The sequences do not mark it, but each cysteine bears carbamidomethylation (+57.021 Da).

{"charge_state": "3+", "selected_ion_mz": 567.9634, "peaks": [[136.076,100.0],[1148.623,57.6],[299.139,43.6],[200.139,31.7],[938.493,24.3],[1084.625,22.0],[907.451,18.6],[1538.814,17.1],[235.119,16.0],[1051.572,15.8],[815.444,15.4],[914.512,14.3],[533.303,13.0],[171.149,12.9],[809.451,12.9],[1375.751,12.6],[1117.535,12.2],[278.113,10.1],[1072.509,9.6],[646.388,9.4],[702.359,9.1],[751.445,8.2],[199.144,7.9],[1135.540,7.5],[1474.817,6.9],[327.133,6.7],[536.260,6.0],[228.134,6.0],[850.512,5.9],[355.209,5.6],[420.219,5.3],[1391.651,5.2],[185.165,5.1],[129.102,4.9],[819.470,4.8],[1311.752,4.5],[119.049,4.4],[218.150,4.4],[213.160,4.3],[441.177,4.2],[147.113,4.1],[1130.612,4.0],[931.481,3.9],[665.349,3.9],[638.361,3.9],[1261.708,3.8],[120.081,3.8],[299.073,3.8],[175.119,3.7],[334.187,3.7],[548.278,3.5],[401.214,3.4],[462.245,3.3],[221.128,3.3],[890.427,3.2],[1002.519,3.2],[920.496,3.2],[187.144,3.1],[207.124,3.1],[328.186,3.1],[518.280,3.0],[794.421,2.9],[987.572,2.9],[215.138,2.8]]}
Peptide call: YYNLPHVLSM(ox)IHAK, probability 0.99
Molecular formula: C79H120N20O20S | Monoisotopic mass: 1700.8708 Da | Precursor mass error: -1.5 ppm | Matched intensity: 69% | Backbone bonds with an ion: 11 of 13
Annotated peaks: 129.102 -> y1-H2O, 136.076 -> imm(Y), 147.113 -> y1, 185.165 -> VL-CO internal, 200.139 -> y2-H2O, 207.124 -> PH-CO internal, 213.160 -> VL internal, 218.150 -> y2, 228.134 -> NL internal, 235.119 -> PH internal, 278.113 -> YN internal, 299.139 -> a2, 327.133 -> b2, 334.187 -> PHV internal, 355.209 -> y3, 441.177 -> b3, 462.245 -> NLPH internal, 638.361 -> y6-CH4SO, 702.359 -> y6, 751.445 -> y7-CH4SO, 815.444 -> y7, 850.512 -> y8-CH4SO, 914.512 -> y8, 987.572 -> y9-CH4SO, 1051.572 -> y9, 1084.625 -> y10-CH4SO, 1130.612 -> y10-H2O, 1148.623 -> y10, 1261.708 -> y11, 1311.752 -> y12-CH4SO, 1375.751 -> y12, 1474.817 -> y13-CH4SO, 1538.814 -> y13

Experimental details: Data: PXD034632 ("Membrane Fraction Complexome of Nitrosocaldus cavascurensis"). The material is from Candidatus Nitrosocaldus cavascurensis. Protein digestion was performed with trypsin. MS used: Q Exactive HF. The peak lists were processed by MaxQuant, which moves fragments of known charge to their 1+ m/z.